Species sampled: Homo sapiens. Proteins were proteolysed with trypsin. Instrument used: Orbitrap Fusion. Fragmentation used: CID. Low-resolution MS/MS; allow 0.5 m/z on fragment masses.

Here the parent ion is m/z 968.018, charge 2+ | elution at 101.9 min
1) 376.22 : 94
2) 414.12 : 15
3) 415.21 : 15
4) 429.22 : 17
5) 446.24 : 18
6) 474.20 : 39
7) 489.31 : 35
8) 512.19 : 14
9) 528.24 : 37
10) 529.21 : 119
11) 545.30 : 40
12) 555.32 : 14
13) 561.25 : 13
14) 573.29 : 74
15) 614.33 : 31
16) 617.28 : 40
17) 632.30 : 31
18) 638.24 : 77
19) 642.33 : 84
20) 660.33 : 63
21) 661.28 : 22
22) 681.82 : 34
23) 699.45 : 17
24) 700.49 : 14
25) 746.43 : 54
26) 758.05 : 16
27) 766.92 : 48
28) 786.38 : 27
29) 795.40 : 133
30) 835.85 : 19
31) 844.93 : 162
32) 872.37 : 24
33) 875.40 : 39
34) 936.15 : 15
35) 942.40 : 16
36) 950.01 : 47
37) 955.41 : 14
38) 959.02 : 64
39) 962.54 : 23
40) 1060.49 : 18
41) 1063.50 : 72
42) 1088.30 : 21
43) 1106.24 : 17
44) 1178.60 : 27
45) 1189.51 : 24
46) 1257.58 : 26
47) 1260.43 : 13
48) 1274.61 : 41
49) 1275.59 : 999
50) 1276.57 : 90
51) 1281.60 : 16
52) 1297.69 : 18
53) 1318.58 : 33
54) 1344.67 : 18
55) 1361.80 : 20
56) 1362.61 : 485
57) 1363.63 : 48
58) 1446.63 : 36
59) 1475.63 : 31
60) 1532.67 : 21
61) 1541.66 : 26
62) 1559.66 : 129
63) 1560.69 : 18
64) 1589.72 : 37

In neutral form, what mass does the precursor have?
1934.021 Da, which is the difference m/z − 1.00728 multiplied by 2.

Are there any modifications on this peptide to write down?
Yes. Modification entry: a TMT 6/10/11-plex tag on K16.

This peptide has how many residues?
It contains 16 residues.

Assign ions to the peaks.
376.22: y1, 489.31: y2, 617.28: y3, 746.43: y4, 875.40: y5, 962.54: y6, 1063.50: y7, 1178.60: y8, 1275.59: y9, 638.24: y9^2+, 1362.61: y10, 681.82: y10^2+, 1475.63: y11, 1532.67: y12, 766.92: y12^2+, 1589.72: y13, 795.40: y13^2+, 844.93: y14^2+, 573.29: b6, 660.33: b7, 872.37: b9, 1060.49: b11, 1189.51: b12, 1318.58: b13, 1446.63: b14, 1559.66: b15, 1257.58: y9-18, 786.38: y13-18^2+, 642.33: b7-18, 955.41: b10-18, 1541.66: b15-18, 545.30: a6, 632.30: a7, 959.02: p-18^2+, 661.28: b7 13C, 1276.57: y9 13C, 1363.63: y10 13C, 1560.69: b15 13C

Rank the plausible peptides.
VFVGGLSPDTSEEQIK[+229.1629]
Estimated probability: 99%

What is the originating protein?
Heterogeneous nuclear ribonucleoprotein D-like (HNRNPDL, O14979), residues 235 to 250.

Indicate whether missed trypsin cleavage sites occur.
Missed sites: 0.